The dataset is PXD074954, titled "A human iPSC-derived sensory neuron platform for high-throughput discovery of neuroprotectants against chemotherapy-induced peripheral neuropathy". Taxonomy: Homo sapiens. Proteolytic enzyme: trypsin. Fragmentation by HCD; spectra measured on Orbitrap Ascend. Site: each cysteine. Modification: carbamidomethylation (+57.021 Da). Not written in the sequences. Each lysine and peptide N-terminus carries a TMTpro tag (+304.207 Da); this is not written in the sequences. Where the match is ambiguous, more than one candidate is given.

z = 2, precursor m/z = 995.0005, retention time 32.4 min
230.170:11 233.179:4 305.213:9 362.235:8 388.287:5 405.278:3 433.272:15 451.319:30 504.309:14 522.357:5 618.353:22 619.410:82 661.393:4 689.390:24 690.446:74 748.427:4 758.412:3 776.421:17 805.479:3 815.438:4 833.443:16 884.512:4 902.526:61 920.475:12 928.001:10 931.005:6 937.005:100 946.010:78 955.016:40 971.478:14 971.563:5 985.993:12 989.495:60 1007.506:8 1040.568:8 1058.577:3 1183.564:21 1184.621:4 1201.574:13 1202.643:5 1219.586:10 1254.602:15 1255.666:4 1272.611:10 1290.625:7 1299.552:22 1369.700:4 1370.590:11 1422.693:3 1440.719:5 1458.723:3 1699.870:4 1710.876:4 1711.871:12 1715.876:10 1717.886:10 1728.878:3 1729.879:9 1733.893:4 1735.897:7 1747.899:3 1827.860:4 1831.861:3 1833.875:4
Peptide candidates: {"GAANASGSS[Phospho]PDAPAK": "almost certain, 99%"}
Mods: phosphorylation on S9; Molecular formula: C68[13C]14H136N19[15N]4O31P; Calculated mass: 1987.9861 Da; Intensity explained: 63%; Bonds covered: 14 of 14; Protein match: Triple functional domain protein (TRIO, O75962); Residues: 2421-2435; Precursor neutral mass: 1987.986 Da
Marked peaks:
ion	m/z
cleaved tag	305.213
b1	362.235
a2	405.278
b2	433.272
y1	451.319
b3	504.309
y2	522.357
b4	618.353
y3	619.410
a5	661.393
b5	689.390
y4	690.446
a6	748.427
b6-18	758.412
b6	776.421
y5	805.479
b7-18	815.438
b7	833.443
y6-18	884.512
y6	902.526
b8	920.475
precursor-98^2	946.010
precursor-18^2	985.993
b9-98	989.495
y8-98	1058.577
b11-98	1201.574
y10-98	1202.643
b12-98	1272.611
b11	1299.552
b12	1370.590